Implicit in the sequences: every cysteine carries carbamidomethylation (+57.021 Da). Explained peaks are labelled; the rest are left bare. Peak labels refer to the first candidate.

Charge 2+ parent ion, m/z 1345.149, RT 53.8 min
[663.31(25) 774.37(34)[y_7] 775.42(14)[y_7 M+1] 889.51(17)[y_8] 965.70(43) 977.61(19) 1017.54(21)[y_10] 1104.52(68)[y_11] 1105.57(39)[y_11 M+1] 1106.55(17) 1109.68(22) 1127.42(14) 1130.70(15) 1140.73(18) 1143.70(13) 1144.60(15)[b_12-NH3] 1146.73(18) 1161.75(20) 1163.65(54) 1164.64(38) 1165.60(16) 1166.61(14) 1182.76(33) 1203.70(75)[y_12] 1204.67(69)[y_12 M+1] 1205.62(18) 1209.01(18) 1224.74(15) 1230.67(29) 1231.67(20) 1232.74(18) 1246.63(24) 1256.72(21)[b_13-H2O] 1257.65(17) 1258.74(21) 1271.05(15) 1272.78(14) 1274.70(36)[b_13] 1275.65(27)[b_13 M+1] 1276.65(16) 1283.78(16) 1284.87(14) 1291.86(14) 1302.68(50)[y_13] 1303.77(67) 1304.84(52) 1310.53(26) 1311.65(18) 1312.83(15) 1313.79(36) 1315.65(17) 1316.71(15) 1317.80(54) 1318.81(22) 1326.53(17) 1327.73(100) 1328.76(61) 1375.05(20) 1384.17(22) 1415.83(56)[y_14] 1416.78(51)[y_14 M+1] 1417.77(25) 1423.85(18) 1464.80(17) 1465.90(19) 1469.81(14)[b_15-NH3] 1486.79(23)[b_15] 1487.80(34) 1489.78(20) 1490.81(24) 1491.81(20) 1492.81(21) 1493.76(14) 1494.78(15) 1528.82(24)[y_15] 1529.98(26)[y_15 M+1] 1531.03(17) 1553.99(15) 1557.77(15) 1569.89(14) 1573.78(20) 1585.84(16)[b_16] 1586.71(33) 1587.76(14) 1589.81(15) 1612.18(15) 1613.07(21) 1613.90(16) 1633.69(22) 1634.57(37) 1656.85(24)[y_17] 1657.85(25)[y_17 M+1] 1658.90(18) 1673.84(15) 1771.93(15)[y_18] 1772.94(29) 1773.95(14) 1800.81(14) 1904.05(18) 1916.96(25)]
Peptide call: NMITGAAQMDGAILVVSGADGPM(+15.99)PQTK
Reliability: probable
Mods: oxidation on M23
Explained intensity: 30%
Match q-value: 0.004
Source protein: Elongation factor Tu, chloroplastic (tufA, P17746)
Location: 91-117
Organism: Chlamydomonas reinhardtii
Precursor neutral mass: 2688.283 Da
Order taken from the database: N1-M9, G11-A12, G18-A19, G21-K27

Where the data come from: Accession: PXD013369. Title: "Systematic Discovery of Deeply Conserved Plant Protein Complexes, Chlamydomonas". The origin of the sample is Chlamydomonas reinhardtii. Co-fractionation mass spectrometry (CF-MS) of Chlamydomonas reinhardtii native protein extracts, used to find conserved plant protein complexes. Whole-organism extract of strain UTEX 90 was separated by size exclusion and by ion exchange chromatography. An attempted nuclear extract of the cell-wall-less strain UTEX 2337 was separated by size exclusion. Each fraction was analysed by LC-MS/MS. Proteolytic enzyme: trypsin. Fragmentation technique: CID. Fragments were measured at unit resolution, so match them within 0.5 m/z.